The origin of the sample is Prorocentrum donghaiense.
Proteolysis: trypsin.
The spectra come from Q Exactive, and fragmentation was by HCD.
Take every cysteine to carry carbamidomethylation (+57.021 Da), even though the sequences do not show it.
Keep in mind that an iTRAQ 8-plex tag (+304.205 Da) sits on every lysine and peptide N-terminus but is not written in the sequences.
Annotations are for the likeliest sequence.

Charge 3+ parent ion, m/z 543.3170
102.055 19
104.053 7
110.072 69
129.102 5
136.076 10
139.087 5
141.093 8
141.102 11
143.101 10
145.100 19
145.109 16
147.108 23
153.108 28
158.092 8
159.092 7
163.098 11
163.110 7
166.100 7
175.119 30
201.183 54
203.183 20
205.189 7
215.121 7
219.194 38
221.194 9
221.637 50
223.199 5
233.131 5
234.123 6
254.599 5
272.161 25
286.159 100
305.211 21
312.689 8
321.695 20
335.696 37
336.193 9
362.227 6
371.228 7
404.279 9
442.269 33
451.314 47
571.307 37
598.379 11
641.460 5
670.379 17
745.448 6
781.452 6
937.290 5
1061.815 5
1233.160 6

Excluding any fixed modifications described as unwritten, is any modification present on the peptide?
No modification to report.

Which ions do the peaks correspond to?
451.314 y1+ | 598.379 y2+ | 745.448 y3+ | 442.269 b1+ | 221.637 b1++ | 571.307 b2+ | 286.159 b2++ | 670.379 b3+ | 335.696 b3++ | 102.055 Imm-E | 110.072 Imm-H | 305.211 cleaved tag

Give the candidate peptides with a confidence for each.
  HEVVNFFK | highly likely, 95%

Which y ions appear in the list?
y1, y2 and y3.